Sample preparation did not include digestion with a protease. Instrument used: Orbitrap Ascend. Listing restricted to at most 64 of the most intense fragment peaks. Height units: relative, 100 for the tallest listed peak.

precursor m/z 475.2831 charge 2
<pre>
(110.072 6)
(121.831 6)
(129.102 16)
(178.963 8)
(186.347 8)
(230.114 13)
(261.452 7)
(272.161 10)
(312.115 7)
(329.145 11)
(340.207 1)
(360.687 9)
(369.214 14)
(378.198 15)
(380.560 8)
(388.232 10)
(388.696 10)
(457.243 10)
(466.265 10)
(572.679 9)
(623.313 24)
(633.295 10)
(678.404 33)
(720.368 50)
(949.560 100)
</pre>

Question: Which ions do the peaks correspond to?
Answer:
272.161 y3+ +PGV
369.214 y4+ +P
466.265 y5+ +P
678.404 b6+
388.232 b7++ +P
949.560 parent+

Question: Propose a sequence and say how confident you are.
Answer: KARQPPPGV [99%]

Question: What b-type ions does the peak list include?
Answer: b6 and b7.

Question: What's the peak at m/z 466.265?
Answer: The signal at m/z 466.265 is annotated y5+: the last 5 residues (PPPGV), charge 1+.

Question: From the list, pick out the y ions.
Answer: y3, y4 and y5.